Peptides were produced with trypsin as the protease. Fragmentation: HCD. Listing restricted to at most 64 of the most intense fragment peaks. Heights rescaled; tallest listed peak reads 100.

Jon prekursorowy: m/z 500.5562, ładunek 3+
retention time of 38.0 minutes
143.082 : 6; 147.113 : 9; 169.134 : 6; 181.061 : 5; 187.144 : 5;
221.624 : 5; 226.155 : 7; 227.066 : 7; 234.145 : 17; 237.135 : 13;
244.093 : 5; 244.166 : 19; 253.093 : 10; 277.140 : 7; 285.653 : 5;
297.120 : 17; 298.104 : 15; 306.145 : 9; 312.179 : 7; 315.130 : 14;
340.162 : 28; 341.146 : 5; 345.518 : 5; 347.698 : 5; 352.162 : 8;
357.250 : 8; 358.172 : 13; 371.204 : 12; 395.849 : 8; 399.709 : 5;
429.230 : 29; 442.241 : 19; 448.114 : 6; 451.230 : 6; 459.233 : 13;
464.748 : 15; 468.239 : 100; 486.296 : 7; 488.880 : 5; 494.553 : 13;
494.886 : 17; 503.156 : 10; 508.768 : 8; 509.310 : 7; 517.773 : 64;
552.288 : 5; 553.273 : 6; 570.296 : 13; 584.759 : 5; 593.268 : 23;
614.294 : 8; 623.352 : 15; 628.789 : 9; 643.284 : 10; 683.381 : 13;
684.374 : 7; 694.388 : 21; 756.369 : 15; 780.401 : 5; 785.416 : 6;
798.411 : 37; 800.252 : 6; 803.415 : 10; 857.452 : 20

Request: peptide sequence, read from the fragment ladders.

The precursor has m/z 500.5562 and charge 3+, which gives a neutral mass of 1498.647 Da.

y series, reading in from the C-terminus, initial value water plus a proton (19.018):
y1 147.113: +128.095 = K
y2 234.145: +87.032 = S
y3 371.204: +137.059 = H
y4 442.241: +71.037 = A
y5 570.296: +128.055 = Q
y6 683.381: +113.085 = L/I
y7 798.411: +115.030 = D
Intact peptide (MH+) less the final y ion: 701.24 = a gap (residues unknown)

We read the b series from the N-terminus, starting from a proton (1.007):
b2 244.093: +243.086 = a gap that could be D + Q, or E + N, or G + W
b3 315.130: +71.037 = A

Joining the ladders at b 315.130 and y 798.411: 387.12 = a gap (residues unknown)

Putting the steps together: [243.086 Da]A[387.12 Da]DLQAHSK. This is not a full sequence. L is written for L/I.

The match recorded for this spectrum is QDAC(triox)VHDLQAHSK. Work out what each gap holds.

- QD: calculated 243.086, observed 243.086
- C(triox)VH: calculated 387.121, observed 387.12
Calculated mass 1498.647 Da; observed 1498.647 Da.

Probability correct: 90%
Peak assignments:
147.113  y1 +K
234.145  y2 +S
371.204  y3 +H
442.241  y4 +A
221.624  y4^2
570.296  y5 +Q
285.653  y5^2
683.381  y6 +L
798.411  y7 +D
399.709  y7^2
468.239  y8^2 +H
517.773  y9^2 +V
593.268  y10^2 +C(triox)
395.849  y10^3
628.789  y11^2 +A
244.093  b2 +QD
315.130  b3 +A
552.288  y5-18
553.273  y5-17
277.140  y5-17^2
780.401  y7-18
459.233  y8-18^2
508.768  y9-18^2
584.759  y10-17^2
227.066  b2-17
297.120  b3-18
298.104  b3-17
448.114  b4-18
800.252  b7-17
494.553  parent-18^3
494.886  parent-17^3
237.135  int(VH)
253.093  int(HD)
352.162  int(VHD)
503.156  int(C(triox)VHD)